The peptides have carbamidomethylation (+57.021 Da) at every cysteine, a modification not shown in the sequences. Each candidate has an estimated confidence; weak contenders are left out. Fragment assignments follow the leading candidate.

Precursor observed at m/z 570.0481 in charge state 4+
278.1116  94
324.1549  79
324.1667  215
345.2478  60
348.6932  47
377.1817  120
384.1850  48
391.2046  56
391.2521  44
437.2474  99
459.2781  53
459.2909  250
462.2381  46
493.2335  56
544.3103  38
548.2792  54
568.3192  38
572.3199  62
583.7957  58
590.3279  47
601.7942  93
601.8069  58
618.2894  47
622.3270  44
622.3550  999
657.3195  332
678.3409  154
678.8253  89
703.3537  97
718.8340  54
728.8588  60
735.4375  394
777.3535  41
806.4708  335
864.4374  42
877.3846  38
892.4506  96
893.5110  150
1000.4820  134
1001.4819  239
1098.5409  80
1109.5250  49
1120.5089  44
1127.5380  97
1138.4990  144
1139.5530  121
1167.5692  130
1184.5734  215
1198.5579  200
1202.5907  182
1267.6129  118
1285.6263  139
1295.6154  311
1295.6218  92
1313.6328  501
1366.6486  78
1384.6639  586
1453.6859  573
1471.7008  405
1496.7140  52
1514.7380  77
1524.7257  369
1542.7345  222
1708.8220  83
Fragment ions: {"278.1116": "internal YN", "324.1667": "b3", "345.2478": "y3", "377.1817": "internal YNV", "384.1850": "internal PSQA", "437.2474": "b4", "459.2909": "y4", "590.3279": "y11++", "622.3550": "y5", "657.3195": "b12++", "735.4375": "y6", "806.4708": "y7", "864.4374": "b8", "893.5110": "y8", "1001.4819": "b9", "1098.5409": "b10", "1167.5692": "b11-H2O", "1295.6218": "b12-H2O", "1313.6328": "b12", "1366.6486": "b13-H2O", "1384.6639": "b13", "1453.6859": "b14-H2O", "1471.7008": "b14", "1514.7380": "a15", "1524.7257": "b15-H2O", "1542.7345": "b15"}
Best candidate: SVHINQQGHPSQASALYNVVK
P(correct): 99%
Not ruled out: none
Molecular formula: C99H157N31O31 | Mass error: -1.3 ppm | Matched intensity: 66% | Bond coverage: 12 of 20 | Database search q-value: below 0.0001 | Source protein: DUF3472 domain-containing protein (Amuc_1603, B2ULN6) | Protein's organism: Akkermansia muciniphila

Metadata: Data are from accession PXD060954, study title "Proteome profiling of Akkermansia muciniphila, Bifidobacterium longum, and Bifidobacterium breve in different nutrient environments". The sample derives from Akkermansia muciniphila ATCC BAA-835. The sample: strain: ATCC BAA-835; treatment: monoculture; medium: BHI base medium; material: cell pellet; time: 24 h. Digest: trypsin. Source instrument: timsTOF Pro.